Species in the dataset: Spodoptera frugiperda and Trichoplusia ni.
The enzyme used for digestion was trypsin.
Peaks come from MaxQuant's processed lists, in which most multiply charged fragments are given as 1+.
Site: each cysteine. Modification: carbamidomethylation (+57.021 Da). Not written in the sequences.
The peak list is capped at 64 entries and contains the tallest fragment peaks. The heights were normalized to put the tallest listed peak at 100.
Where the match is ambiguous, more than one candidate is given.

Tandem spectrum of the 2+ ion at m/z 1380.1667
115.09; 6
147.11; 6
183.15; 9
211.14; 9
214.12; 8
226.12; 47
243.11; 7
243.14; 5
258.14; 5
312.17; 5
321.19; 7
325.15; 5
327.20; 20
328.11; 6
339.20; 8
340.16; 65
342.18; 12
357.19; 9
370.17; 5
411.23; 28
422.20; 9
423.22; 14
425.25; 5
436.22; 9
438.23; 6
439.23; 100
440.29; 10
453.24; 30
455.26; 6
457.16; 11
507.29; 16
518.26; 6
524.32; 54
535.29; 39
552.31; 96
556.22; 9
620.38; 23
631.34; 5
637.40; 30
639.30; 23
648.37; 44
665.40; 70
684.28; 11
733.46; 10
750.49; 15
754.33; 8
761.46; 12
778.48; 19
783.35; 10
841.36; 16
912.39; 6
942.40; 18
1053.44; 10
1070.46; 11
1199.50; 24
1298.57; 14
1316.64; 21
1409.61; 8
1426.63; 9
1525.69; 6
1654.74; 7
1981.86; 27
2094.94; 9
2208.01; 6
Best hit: IPQNVLLPDDEVQVEQTSDSEFEK (high, 99%)
Precursor error: +0.1 ppm | Matched intensity: 85% | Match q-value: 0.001 | Protein's organism: Spodoptera frugiperda | Neutral mass: 2758.319 Da | Order taken from the database: I1-P2, P8-D10, S20-E21, F22-E23
Peak identities:
147.11  y1
183.15  a2
211.14  b2
214.12  internal NV
226.12  internal PQ
243.11  internal QN
258.14  y2-H2O
321.19  b3-H2O
327.20  internal NVL
328.11  internal PDD
339.20  b3
340.16  internal PQN
342.18  internal QNV
423.22  y3
436.22  b4-NH3
439.23  internal PQNV
440.29  internal NVLL
453.24  b4
455.26  internal QNVL
457.16  internal PDDE
524.32  a5
535.29  b5-NH3
552.31  b5
556.22  internal PDDEV
637.40  a6
639.30  y5
648.37  b6-NH3
665.40  b6
684.28  internal PDDEVQ
750.49  a7
754.33  y6
761.46  b7-NH3
778.48  b7
841.36  y7
942.40  y8
1053.44  y9-NH3
1070.46  y9
1199.50  y10
1298.57  y11
1409.61  y12-NH3
1426.63  y12
1525.69  y13
1654.74  y14
1981.86  y17
2094.94  y18
2208.01  y19